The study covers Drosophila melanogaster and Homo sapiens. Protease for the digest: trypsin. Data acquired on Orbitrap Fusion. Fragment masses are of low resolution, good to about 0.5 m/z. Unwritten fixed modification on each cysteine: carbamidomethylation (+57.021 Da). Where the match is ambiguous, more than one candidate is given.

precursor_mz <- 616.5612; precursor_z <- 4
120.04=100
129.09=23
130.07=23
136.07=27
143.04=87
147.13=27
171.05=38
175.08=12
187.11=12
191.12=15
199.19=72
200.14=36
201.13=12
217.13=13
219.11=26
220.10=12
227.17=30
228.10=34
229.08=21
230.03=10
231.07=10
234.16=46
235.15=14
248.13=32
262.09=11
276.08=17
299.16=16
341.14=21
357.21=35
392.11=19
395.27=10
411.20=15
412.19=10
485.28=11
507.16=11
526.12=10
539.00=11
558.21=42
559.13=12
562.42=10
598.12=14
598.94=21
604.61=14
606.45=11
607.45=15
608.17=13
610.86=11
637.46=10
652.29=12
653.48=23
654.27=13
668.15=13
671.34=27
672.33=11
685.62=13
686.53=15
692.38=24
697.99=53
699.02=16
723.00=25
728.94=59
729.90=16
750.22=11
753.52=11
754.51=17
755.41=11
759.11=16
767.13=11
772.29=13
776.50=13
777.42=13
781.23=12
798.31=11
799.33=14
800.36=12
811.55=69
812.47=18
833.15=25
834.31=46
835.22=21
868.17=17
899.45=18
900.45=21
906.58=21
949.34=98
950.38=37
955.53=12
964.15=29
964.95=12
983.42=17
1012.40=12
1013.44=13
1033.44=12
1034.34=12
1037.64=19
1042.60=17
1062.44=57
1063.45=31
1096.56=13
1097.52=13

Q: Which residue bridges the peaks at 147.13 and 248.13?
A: Between the peaks lies a gap of 101.00, matching threonine (T), for which the residue mass is 101.05.

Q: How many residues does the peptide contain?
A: Length: 19 residues.

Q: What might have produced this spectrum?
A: NFQFDFLRPQHSLFQYFTK (confidence 0.99)

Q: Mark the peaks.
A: 147.13 = y1, 248.13 = y2, 395.27 = y3, 558.21 = y4, 1033.44 = y8, 776.50 = y12++, 906.58 = y14++, 964.15 = y15++, 1037.64 = y16++, 262.09 = b2, 652.29 = b5, 799.33 = b6, 129.09 = y1-H2O, 781.23 = b6-H2O, 234.16 = a2, 833.15 = y13++ or y6, 120.04 = Imm-F, 136.07 = Imm-Y, 559.13 = y4 isotope

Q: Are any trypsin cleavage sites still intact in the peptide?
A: Zero.

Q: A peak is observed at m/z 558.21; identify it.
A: At m/z 558.21 the ion is y4, which denotes the last 4 residues (YFTK), charge 1+.

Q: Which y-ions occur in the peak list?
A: y1, y2, y3, y4, y8, y12, y14, y15 and y16.

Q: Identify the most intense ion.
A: mz=120.04; ion=Imm-F; description=the immonium ion of phenylalanine